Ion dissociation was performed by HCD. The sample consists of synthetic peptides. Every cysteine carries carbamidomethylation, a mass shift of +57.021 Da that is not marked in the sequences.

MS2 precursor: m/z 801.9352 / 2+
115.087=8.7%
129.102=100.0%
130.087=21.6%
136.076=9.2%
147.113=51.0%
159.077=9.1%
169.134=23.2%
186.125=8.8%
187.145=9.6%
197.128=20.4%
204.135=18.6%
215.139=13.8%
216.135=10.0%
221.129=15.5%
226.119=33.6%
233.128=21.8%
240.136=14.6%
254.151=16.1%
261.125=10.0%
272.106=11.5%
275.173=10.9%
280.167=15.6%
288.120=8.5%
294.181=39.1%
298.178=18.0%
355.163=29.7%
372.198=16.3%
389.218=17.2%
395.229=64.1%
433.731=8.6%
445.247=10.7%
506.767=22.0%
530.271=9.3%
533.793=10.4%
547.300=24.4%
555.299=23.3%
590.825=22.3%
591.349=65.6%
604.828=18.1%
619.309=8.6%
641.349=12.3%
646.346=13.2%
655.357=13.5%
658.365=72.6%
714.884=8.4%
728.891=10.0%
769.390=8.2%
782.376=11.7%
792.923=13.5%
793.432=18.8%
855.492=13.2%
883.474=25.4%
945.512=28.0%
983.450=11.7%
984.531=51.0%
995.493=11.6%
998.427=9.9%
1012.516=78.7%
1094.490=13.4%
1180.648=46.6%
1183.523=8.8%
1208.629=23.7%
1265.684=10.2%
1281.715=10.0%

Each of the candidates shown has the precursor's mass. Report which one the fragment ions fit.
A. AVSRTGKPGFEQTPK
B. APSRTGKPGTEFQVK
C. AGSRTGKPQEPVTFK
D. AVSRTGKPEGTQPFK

Option C. Ion matches (b and y): 2 for A, 2 for B, 16 for C and 4 for D.

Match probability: 99%
Identified fragments:
* 129.102 = y1-H2O
* 130.087 = y1-NH3
* 147.113 = y1
* 159.077 = internal-TG
* 169.134 = internal-PV-CO
* 186.125 = internal-GK
* 197.128 = internal-PV
* 226.119 = internal-PQ
* 280.167 = internal-PVT-H2O
* 294.181 = y2
* 298.178 = internal-PVT
* 355.163 = internal-PQE
* 372.198 = b4
* 395.229 = y3
* 433.731 = b9-NH3++
* 445.247 = internal-PVTF
* 506.767 = b10++
* 530.271 = b6
* 555.299 = b11++
* 591.349 = y5
* 604.828 = b12++
* 641.349 = b7-NH3
* 646.346 = b13-H2O++
* 655.357 = b13++
* 658.365 = b7
* 728.891 = b14++
* 792.923 = precursor-H2O++
* 793.432 = precursor-NH3++
* 883.474 = b9
* 945.512 = y8
* 984.531 = a10
* 995.493 = b10-NH3
* 1012.516 = b10
* 1180.648 = a12
* 1208.629 = b12